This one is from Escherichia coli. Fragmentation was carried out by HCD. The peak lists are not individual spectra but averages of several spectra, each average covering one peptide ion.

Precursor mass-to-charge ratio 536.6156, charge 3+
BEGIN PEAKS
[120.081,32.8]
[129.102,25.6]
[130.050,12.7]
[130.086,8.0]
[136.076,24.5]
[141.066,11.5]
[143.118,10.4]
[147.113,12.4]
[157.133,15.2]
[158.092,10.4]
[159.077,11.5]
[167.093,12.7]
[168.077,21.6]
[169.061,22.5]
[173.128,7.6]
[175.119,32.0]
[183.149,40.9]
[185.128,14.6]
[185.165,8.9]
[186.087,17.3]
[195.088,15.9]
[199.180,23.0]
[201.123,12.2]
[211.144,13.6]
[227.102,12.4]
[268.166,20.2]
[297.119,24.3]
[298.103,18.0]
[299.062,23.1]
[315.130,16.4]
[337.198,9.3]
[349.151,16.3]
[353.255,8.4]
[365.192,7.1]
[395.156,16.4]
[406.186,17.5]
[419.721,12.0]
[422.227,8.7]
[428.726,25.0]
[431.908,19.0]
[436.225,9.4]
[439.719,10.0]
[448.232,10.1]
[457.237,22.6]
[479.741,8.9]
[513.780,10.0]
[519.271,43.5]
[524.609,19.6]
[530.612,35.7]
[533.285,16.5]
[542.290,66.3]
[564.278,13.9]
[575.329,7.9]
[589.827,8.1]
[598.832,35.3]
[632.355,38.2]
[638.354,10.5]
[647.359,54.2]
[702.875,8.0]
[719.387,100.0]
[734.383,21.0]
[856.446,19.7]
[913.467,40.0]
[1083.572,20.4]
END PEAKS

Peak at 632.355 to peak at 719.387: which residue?
Between the peaks lies a gap of 87.032, matching serine (S), for which the residue mass is 87.032.

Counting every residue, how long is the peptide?
15 residues.

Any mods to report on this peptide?
Yes. Modification entry: carbamidomethylation on C13.

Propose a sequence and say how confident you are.
- QGEPLGLGHSILC(cam)AR - 99%

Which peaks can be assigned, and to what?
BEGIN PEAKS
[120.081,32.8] unknown
[129.102,25.6] unknown
[130.050,12.7] unknown
[130.086,8.0] unknown
[136.076,24.5] unknown
[141.066,11.5] unknown
[143.118,10.4] unknown
[147.113,12.4] unknown
[157.133,15.2] unknown
[158.092,10.4] a2
[159.077,11.5] unknown
[167.093,12.7] internal GH-CO
[168.077,21.6] b2-H2O
[169.061,22.5] b2-NH3
[173.128,7.6] internal SI-CO
[175.119,32.0] y1
[183.149,40.9] internal PL-CO
[185.128,14.6] unknown
[185.165,8.9] unknown
[186.087,17.3] b2
[195.088,15.9] internal GH
[199.180,23.0] unknown
[201.123,12.2] internal SI
[211.144,13.6] internal PL
[227.102,12.4] internal EP
[268.166,20.2] internal PLG
[297.119,24.3] b3-H2O
[298.103,18.0] b3-NH3
[299.062,23.1] unknown
[315.130,16.4] b3
[337.198,9.3] unknown
[349.151,16.3] unknown
[353.255,8.4] unknown
[365.192,7.1] internal GLGH
[395.156,16.4] b4-NH3
[406.186,17.5] y3
[419.721,12.0] y7-H2O 2+
[422.227,8.7] unknown
[428.726,25.0] y7 2+
[431.908,19.0] y12 3+
[436.225,9.4] b9-H2O 2+
[439.719,10.0] unknown
[448.232,10.1] y8-H2O 2+
[457.237,22.6] y8 2+
[479.741,8.9] b10-H2O 2+
[513.780,10.0] y9 2+
[519.271,43.5] y4
[524.609,19.6] unknown
[530.612,35.7] parent-H2O 3+
[533.285,16.5] y10-H2O 2+
[542.290,66.3] y10 2+
[564.278,13.9] b6-H2O
[575.329,7.9] internal PLGLGH
[589.827,8.1] y11-H2O 2+
[598.832,35.3] y11 2+
[632.355,38.2] y5
[638.354,10.5] y12-H2O 2+
[647.359,54.2] y12 2+
[702.875,8.0] y13-H2O 2+
[719.387,100.0] y6
[734.383,21.0] b8-H2O
[856.446,19.7] y7
[913.467,40.0] y8
[1083.572,20.4] y10
END PEAKS